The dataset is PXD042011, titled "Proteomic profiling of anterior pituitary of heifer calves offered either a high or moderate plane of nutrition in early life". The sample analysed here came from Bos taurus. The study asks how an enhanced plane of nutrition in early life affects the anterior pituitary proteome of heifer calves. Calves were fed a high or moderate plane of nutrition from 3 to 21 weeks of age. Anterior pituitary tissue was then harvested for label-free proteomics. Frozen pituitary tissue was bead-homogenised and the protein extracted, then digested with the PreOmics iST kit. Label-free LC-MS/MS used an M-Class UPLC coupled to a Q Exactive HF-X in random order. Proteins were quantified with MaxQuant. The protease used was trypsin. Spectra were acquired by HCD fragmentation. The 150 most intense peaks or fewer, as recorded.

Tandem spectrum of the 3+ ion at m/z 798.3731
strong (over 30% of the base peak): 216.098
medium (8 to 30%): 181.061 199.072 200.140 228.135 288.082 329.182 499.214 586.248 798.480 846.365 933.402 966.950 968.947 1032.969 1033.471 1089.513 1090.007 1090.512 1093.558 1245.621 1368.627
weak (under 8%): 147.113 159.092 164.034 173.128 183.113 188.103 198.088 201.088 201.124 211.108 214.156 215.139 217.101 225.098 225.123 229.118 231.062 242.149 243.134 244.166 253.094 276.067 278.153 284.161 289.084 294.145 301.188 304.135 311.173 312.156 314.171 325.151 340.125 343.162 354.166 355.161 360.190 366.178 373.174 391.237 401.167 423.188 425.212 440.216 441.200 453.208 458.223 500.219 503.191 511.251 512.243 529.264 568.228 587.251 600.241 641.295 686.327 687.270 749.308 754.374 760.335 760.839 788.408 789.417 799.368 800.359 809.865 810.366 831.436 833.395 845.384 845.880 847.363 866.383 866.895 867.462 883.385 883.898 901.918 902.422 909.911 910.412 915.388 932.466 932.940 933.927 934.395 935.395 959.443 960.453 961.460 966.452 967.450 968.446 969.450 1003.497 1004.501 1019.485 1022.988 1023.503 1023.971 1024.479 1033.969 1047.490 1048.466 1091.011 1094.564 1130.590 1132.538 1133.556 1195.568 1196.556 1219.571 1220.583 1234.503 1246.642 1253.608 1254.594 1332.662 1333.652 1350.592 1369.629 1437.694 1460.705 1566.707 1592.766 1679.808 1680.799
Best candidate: SQLEAVFLRDWDSPYSHDLD
Confidence: 0.99
Chemical formula: C107H153N27O36
Theoretical neutral mass: 2392.0972 Da
Error: +0.1 ppm
Share of listed intensity explained: 52%
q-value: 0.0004
Measured neutral mass: 2392.097 Da
Specificity: one end was not made by the enzyme
Peak labels: [(159.092, "immonium W"), (188.103, "a2"), (198.088, "b2-H2O"), (199.072, "b2-NH3"), (201.088, "int EA"), (214.156, "int QL-CO"), (215.139, "int LE-CO"), (216.098, "b2"), (217.101, "b2 13C"), (225.098, "int SH"), (225.123, "int LE-H2O"), (229.118, "y2-H2O"), (242.149, "int QL"), (243.134, "int LE"), (253.094, "int HD"), (301.188, "a3"), (311.173, "b3-H2O"), (312.156, "b3-NH3"), (314.171, "int LEA"), (329.182, "b3"), (340.125, "int SHD"), (366.178, "int HDL"), (440.216, "b4-H2O"), (441.200, "b4-NH3"), (453.208, "int SHDL"), (458.223, "b4"), (499.214, "y4"), (500.219, "y4 13C"), (503.191, "int YSHD"), (511.251, "b5-H2O"), (512.243, "b5-NH3"), (529.264, "b5"), (568.228, "y5-H2O"), (586.248, "y5"), (587.251, "y5 13C"), (600.241, "int PYSHD"), (749.308, "y6"), (809.865, "y13²⁺"), (810.366, "y13²⁺ 13C"), (846.365, "y7"), (847.363, "y7 13C"), (883.385, "y14²⁺"), (915.388, "y8-H2O"), (932.940, "y15²⁺"), (933.402, "y8"), (959.443, "y16-H2O²⁺"), (968.446, "y16²⁺"), (968.947, "y16²⁺ 13C"), (969.450, "y16²⁺ 13C2"), (1023.971, "y17-H2O²⁺"), (1024.479, "y17-H2O²⁺ 13C"), (1032.969, "y17²⁺"), (1033.471, "y17²⁺ 13C"), (1033.969, "y17²⁺ 13C2"), (1089.513, "y18²⁺"), (1090.007, "y18²⁺ 13C"), (1090.512, "y18²⁺ 13C2"), (1091.011, "y18²⁺ 13C3"), (1234.503, "y10"), (1460.705, "b12")]